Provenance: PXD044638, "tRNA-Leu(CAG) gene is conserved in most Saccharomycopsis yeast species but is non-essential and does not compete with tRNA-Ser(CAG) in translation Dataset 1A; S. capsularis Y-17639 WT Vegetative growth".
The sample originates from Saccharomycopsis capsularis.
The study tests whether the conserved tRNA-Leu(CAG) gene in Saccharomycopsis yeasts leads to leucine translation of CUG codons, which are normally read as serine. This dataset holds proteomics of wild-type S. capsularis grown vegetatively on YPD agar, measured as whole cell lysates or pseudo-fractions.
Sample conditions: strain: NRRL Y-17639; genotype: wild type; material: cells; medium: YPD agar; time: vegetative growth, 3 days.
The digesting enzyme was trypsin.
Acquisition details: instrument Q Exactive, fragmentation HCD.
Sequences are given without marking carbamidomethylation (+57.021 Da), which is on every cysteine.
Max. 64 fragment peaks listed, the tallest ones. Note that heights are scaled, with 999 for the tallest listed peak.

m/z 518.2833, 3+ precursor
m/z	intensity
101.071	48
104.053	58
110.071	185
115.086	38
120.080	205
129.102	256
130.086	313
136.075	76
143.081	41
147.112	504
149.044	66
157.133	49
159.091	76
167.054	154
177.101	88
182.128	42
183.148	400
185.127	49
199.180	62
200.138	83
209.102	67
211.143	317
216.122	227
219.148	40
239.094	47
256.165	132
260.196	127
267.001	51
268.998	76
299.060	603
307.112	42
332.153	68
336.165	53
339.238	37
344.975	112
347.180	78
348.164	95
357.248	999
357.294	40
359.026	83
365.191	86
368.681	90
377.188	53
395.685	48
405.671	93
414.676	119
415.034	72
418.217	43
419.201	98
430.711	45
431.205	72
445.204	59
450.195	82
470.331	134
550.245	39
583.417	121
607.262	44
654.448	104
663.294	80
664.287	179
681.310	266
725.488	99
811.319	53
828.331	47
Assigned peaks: {"147.112": "y1", "260.196": "y2", "357.248": "y3", "470.331": "y4", "583.417": "y5", "654.448": "y6", "725.488": "y7", "365.191": "b3", "681.310": "b7", "414.676": "b8²⁺", "450.195": "b9²⁺", "129.102": "y1-H2O", "130.086": "y1-NH3", "339.238": "y3-H2O", "347.180": "b3-H2O", "348.164": "b3-NH3", "418.217": "b4-H2O", "419.201": "b4-NH3", "550.245": "b5-NH3", "607.262": "b6-NH3", "663.294": "b7-H2O", "664.287": "b7-NH3", "332.153": "b7-H2O²⁺", "811.319": "b8-NH3", "405.671": "b8-H2O²⁺", "101.071": "a1", "200.138": "a2", "115.086": "int(AA-CO)", "143.081": "int(AA)", "157.133": "int(AL-CO)", "183.148": "int(IP-CO)", "185.127": "int(AL)", "209.102": "int(HA)", "211.143": "int(IP)", "256.165": "int(AAL)", "104.053": "Imm-M", "110.071": "Imm-H"}
Match: QVHAMGGM(+15.99)AALIPIK
Certainty: 99%
Close rivals: none in contention
Formula: C68H117N19O18S2
Backbone bonds with an ion: 9 of 14
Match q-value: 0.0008
Source protein: Malate synthase (DASC09_033180, A0AAV5QMI8)
Protein positions: 331-345
Neutral mass: 1551.828 Da
Stretches of unproven order: Q1-H3, A4-G7